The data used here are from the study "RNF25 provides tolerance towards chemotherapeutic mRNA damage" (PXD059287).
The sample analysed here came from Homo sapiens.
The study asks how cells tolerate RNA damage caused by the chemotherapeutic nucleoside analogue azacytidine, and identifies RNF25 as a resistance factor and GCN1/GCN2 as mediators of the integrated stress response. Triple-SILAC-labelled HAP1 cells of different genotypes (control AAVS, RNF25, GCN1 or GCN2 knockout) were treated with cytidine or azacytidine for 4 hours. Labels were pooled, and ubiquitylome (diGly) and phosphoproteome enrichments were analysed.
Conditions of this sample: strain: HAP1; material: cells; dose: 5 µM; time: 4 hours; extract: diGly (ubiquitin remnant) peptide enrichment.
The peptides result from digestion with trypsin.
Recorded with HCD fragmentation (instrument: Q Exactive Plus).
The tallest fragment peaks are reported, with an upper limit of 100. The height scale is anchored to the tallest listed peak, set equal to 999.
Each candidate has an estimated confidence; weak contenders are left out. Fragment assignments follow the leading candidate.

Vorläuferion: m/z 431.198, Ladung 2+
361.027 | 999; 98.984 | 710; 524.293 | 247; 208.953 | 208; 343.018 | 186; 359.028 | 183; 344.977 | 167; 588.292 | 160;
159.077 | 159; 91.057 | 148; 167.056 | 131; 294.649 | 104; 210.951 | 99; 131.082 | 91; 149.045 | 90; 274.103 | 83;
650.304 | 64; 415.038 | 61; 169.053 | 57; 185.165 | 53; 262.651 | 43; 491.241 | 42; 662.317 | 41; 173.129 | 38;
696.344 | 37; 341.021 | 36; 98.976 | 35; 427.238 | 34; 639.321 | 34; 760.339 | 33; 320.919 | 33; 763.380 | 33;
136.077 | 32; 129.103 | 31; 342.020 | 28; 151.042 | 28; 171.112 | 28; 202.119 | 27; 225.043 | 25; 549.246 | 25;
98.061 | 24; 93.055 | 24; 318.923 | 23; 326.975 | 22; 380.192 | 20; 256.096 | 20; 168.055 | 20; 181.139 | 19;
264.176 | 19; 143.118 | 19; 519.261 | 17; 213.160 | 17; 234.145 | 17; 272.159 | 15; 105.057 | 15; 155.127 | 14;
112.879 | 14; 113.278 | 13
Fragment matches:
524.293 y4-64
588.292 y4
159.077 b2
294.649 y4(2+)
131.082 a2
274.103 b3
262.651 y4-64(2+)
491.241 y3
696.344 y6-64
427.238 y3-64
639.321 y5-64
760.339 y6
136.077 immonium Y
256.096 b3-18
181.139 y1
264.176 y2-64
Call: TGDPYM[+15.9949]R[+6.0201] 0.65; or something unlisted 0.35
Precursor neutral mass: 860.381 Da